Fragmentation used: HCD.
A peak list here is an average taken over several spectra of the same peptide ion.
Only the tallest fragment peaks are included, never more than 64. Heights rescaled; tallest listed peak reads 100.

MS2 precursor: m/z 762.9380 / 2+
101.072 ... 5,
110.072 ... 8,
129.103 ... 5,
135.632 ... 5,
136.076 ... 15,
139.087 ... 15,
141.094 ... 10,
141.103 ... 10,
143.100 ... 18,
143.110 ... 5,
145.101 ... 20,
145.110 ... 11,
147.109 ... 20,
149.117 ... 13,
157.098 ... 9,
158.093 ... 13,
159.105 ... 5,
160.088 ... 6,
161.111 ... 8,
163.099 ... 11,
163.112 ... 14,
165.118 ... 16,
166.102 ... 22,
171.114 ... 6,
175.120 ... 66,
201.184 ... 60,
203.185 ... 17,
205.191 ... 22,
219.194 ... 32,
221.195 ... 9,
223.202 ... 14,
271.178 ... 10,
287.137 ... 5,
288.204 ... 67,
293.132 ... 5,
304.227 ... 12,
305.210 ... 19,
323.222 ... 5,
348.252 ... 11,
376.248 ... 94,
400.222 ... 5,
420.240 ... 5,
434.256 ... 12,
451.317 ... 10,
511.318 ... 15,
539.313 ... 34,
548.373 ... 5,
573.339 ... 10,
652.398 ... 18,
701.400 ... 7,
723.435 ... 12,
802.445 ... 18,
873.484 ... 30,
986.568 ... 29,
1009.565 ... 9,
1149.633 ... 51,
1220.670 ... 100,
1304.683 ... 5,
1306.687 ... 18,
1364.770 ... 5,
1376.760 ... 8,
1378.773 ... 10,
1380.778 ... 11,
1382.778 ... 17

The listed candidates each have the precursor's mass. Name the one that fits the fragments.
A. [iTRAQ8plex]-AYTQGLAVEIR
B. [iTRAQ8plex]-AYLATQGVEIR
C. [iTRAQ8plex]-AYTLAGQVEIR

B, peptide [iTRAQ8plex]-AYLATQGVEIR. The counts of b and y ions that match are 7 for A, 13 for B and 8 for C.

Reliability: 0.99
Peak identities:
ion	m/z
y1	175.120
y2	288.204
y5	573.339
y6	701.400
y7	802.445
y8	873.484
y9	986.568
y10	1149.633
b1	376.248
b2	539.313
b3	652.398
b4	723.435
b7	1009.565
y1-NH3	158.093
y2-NH3	271.178
y3-NH3	400.222
a1	348.252
a2	511.318
GV-CO internal	129.103
GV internal	157.098
TQG internal	287.137
immonium Q	101.072
immonium Y	136.076
whole tag	305.210